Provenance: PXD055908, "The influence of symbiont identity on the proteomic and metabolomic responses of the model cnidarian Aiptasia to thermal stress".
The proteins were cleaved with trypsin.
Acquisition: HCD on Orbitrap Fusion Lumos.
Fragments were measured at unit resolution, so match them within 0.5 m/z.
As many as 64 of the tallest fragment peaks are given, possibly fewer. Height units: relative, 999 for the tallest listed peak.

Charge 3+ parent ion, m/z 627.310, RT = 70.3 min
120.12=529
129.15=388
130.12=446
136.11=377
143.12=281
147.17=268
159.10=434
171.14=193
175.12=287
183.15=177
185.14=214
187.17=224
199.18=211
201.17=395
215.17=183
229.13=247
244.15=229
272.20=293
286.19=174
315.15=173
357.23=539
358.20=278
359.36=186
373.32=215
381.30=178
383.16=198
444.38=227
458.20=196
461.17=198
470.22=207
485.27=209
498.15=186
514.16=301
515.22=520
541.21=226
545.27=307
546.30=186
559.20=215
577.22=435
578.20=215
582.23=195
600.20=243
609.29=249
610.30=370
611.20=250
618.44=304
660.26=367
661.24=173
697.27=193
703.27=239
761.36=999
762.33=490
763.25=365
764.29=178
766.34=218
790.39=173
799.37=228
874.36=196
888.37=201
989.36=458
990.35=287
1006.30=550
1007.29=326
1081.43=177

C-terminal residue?
That is lysine (K).

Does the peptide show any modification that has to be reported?
No reportable modification.

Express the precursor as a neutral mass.
Subtract 1.00728 from the m/z and multiply the result by 3: 1878.908 Da.

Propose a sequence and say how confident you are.
1) TPSYQWQDITDSTPLK, probability 0.99

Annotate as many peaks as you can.
y7+: 761.36
b8+: 1006.30
y3+: 357.23
y9+: 989.36
b5+: 577.22
imm W: 159.10
imm Y: 136.11
y6+: 660.26
b8+ 13C: 1007.29
y5+: 545.27
y9+ 13C: 990.35
y1+: 147.17
b5+ 13C: 578.20
y10++ or b5-H2O+: 559.20
b2+: 199.18
y8+ or b7-NH3+: 874.36
y4+: 458.20
a2+: 171.14
y7++: 381.30
b3+: 286.19
y6+ 13C: 661.24